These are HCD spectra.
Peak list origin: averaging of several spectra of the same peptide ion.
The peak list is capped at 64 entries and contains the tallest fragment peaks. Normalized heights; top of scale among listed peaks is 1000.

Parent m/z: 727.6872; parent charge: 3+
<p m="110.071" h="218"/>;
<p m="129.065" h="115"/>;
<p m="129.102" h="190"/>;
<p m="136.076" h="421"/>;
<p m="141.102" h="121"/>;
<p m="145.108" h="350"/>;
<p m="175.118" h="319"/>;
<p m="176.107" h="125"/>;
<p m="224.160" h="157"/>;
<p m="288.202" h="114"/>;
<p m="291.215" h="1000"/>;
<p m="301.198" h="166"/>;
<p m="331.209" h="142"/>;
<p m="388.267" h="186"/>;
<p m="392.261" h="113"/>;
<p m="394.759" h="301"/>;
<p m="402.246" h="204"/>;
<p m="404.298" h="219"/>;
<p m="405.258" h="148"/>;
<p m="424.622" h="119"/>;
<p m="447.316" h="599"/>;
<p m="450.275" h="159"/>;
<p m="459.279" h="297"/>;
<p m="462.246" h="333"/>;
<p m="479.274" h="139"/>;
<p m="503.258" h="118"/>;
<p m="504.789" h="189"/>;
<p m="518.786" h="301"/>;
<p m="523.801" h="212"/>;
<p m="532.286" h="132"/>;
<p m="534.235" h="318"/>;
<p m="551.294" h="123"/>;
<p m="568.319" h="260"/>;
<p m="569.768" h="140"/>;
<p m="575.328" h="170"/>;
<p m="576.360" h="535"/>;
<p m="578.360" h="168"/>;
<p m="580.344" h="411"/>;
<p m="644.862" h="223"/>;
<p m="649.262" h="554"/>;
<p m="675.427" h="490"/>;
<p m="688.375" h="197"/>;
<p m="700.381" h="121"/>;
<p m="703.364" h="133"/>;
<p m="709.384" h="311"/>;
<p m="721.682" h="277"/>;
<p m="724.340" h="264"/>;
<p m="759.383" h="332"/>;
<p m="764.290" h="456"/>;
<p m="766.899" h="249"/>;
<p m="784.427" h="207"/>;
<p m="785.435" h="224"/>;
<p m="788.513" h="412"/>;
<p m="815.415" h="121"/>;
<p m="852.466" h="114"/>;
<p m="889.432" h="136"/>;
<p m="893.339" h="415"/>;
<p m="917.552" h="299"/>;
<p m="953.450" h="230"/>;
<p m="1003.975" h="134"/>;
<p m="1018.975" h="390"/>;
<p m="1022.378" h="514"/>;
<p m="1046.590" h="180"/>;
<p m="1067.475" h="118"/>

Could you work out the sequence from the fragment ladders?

In neutral form, the 3+ precursor at m/z 727.6872 has a mass of 2180.040 Da.

Reading from the C-terminal end, the y series starts at water plus a proton (19.018):
y1 175.118: +156.100 = R
y2 447.316: +272.198 = K(+144.10)
y3 576.360: +129.044 = E
y4 675.427: +99.067 = V
y5 788.513: +113.086 = L/I
y6 917.552: +129.039 = E
y7 1046.590: +129.038 = E
Last y -> MH+ (whole peptide): 1134.46 = an open gap

b fragments, read from the N-terminus, starting with one proton (1.007):
b? 534.235: +533.228 = an open gap
b? 649.262: +115.027 = D
b? 764.290: +115.028 = D
b? 893.339: +129.049 = E
b? 1022.378: +129.039 = E

Given the precursor mass, the b ion at 1022.378 and the y ion at 1046.590 break bonds that are 113.09 apart: L/I

Sequence with mass gaps: [533.228 Da]DDEELEELVEK[iTRAQ4plex]R. Each L may be isoleucine.

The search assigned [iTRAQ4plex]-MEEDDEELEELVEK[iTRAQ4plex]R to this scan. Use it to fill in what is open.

533.228: [iTRAQ4plex]-MEE, 533.228 by calculation
Calculated mass 2180.040 Da; observed 2180.040 Da.

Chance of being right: 99%
Fragment assignments: 447.316: y2, 649.262: b4, 576.360: y3, 1022.378: b7, 675.427: y4, 764.290: b5, 893.339: b6, 788.513: y5, 580.344: y8^2, 145.108: intact tag, 175.118: y1, 534.235: b3, 709.384: y10^2, 394.759: y5^2, 917.552: y6, 459.279: y6^2, 721.682: parent-H2O^3, 766.899: y11^2, 953.450: y14^2, 644.862: y9^2, 523.801: y7^2, 402.246: internal EK[iTRAQ4plex], 1046.590: y7, 450.275: y6-H2O^2, 224.160: y2^2, 1003.975: b14^2, 700.381: y10-H2O^2, 815.415: y12-H2O^2